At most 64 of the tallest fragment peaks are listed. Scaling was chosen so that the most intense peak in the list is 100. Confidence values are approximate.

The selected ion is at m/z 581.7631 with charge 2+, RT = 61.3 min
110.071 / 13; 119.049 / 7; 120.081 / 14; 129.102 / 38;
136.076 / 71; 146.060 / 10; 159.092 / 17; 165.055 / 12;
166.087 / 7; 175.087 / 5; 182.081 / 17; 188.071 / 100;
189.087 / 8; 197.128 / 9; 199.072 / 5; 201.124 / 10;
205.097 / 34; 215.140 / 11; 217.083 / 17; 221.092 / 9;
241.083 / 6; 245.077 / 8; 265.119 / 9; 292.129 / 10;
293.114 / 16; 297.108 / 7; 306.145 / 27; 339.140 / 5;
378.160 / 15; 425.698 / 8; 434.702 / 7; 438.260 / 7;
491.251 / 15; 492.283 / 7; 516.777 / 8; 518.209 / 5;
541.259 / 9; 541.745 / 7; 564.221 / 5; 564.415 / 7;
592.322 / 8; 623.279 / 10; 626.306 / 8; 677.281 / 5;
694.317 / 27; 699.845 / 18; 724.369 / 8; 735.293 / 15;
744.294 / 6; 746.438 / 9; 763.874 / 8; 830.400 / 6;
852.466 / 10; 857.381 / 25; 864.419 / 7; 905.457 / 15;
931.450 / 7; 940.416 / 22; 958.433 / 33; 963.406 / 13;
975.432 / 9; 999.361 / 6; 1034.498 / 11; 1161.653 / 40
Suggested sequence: LEHNEAYTW
Confidence: 0.98
Competing matches: none
Mods: none
Chemical formula: C53H71N13O17
Calculated monoisotopic mass: 1161.5091 Da
Mass error: +2.2 ppm
Bond coverage: 4 of 8
Species: Homo sapiens
Stretches of unproven order: L1-E5
Peaks accounted for:
110.07 → immonium H
136.08 → immonium Y
159.09 → immonium W
205.10 → y1+
215.14 → a2+
306.15 → y2+
623.28 → b5+
694.32 → b6+
857.38 → b7+
940.42 → b8-H2O+
958.43 → b8+

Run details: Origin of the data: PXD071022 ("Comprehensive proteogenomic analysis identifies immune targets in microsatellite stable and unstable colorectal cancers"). The material is from Homo sapiens. No protease step here; the peptides were measured undigested. Instrument used: Orbitrap Ascend.